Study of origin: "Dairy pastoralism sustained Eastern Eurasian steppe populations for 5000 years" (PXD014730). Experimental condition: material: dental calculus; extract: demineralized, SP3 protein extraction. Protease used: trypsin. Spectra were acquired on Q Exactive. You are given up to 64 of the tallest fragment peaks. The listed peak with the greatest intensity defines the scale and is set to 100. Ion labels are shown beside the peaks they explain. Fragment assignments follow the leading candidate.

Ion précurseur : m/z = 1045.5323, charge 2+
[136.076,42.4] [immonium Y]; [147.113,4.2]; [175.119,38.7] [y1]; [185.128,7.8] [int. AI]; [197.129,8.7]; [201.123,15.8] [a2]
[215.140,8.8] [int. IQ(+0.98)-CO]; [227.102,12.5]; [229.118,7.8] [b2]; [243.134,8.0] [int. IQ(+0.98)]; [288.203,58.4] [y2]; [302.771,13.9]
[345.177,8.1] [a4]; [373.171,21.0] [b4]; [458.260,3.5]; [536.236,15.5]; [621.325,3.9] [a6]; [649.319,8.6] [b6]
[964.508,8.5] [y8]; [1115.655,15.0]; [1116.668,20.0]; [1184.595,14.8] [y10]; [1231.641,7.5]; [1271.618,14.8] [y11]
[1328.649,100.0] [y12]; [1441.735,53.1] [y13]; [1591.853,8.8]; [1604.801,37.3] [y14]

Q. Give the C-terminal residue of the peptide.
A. Arginine [R].

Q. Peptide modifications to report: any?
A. Yes, the peptide is modified: deamidation on Q16 and deamidation on N17.

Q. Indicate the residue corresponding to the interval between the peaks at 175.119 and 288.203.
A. Spacing 113.084 -> leucine or isoleucine (L/I), residue mass 113.084.

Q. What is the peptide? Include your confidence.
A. IDSGLYLGSGYFTAIQ(+0.98)N(+0.98)LR
Match confidence: 0.90

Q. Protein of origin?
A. Lactotransferrin (LTF, P02788), residues 333 to 351.

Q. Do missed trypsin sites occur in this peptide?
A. No.

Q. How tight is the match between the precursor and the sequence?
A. Against the calculated m/z of 1045.5257, the error is +6.3 ppm.